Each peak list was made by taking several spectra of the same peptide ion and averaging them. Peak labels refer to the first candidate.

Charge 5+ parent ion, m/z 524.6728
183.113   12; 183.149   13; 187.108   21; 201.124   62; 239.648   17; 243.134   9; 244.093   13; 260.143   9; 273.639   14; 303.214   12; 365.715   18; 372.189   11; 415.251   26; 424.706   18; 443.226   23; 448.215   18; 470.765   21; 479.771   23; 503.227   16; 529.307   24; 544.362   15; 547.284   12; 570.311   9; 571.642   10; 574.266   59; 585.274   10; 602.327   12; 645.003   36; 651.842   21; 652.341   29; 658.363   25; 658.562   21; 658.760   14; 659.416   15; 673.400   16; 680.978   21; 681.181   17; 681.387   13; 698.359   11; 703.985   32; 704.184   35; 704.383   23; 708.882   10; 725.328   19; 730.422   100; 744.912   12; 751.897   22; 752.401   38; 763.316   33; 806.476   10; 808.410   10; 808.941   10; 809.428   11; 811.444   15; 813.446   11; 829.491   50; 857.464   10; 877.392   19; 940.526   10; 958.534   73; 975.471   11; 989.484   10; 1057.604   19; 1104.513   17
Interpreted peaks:
- internal DGA, 244.093
- b2+, 260.143
- y2+, 303.214
- y6++, 365.715
- internal KDGA, 372.189
- y7++, 415.251
- y8-H2O++, 470.765
- y8++, 479.771
- b5+, 503.227
- y9++, 529.307
- y4+, 544.362
- y15+++, 571.642
- b6+, 574.266
- y17+++, 645.003
- y5+, 673.400
- b14++, 725.328
- y6+, 730.422
- y13++, 744.912
- y14++, 813.446
- y7+, 829.491
- y8-H2O+, 940.526
- y8+, 958.534
- y9+, 1057.604
Call: MKDGAALGYSHGFNIVEVGEQIRK
Confidence: firm
Modifications: none | Chemical formula: C115H183N33O35S | Monoisotopic mass: 2618.3275 Da | Matched intensity: 45% | Cleavages seen: 15 of 23 | Order not shown by the fragments: M1-K2, D3-A5, G8-Y9, G12-N14, Q21-I22, R23-K24

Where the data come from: The sample is from Escherichia coli. The peptide ions were fragmented by HCD.